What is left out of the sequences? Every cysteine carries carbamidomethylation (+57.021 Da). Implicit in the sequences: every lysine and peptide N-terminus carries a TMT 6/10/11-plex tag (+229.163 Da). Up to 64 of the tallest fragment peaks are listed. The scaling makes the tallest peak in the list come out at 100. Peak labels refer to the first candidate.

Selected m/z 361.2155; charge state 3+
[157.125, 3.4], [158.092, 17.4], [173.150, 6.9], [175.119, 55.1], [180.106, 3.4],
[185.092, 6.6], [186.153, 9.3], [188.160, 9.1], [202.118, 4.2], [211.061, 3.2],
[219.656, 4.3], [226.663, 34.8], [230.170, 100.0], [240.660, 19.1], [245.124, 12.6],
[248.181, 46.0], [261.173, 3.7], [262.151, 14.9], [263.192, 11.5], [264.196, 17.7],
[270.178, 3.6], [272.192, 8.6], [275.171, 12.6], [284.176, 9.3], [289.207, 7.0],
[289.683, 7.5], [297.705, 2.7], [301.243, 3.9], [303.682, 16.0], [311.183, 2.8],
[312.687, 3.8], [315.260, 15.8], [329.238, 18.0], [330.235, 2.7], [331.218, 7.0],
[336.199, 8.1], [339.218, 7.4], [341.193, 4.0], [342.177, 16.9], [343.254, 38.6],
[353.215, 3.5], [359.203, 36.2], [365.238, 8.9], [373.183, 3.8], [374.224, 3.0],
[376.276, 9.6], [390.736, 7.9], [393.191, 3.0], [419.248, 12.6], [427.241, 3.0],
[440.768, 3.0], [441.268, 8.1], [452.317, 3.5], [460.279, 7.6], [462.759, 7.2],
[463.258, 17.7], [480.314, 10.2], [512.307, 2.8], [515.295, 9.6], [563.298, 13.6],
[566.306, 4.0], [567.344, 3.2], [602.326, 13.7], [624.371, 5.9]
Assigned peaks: 175.12 [y1] | 262.15 [y2] | 359.20 [y3] | 180.11 [y3++] | 515.30 [y5] | 602.33 [y6] | 343.25 [b1] | 480.31 [b2] | 240.66 [b2++] | 567.34 [b3] | 284.18 [b3++] | 624.37 [b4] | 312.69 [b4++] | 158.09 [y1-NH3] | 245.12 [y2-NH3] | 341.19 [y3-H2O] | 342.18 [y3-NH3] | 275.17 [b3-H2O++] | 303.68 [b4-H2O++] | 353.22 [b5-H2O++] | 315.26 [a1] | 452.32 [a2] | 185.09 [int(PS)] | 230.17 [tag ion]
First choice: LHSGVPSR
Estimated confidence: 0.99
Modifications: only the fixed ones | Calculated monoisotopic mass: 1080.6243 Da | Matched intensity: 55% | Backbone bonds with an ion: 7 of 7 | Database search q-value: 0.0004 | Measured neutral mass: 1080.625 Da

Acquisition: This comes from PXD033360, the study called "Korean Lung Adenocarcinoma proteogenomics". Sample: Homo sapiens. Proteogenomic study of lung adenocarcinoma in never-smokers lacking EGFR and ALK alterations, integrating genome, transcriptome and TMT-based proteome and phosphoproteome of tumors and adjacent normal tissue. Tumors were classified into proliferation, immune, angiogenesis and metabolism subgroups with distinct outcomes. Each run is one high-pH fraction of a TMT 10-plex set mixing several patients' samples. Conditions of this sample: material: lung tissue; clinical group: never-smoker lung adenocarcinoma without EGFR or ALK alteration; extract: tryptic peptides, high-pH reversed-phase fraction, global proteome; fraction: 22. Protease: trypsin. Peptides were fragmented with HCD and the spectra were recorded on Q Exactive.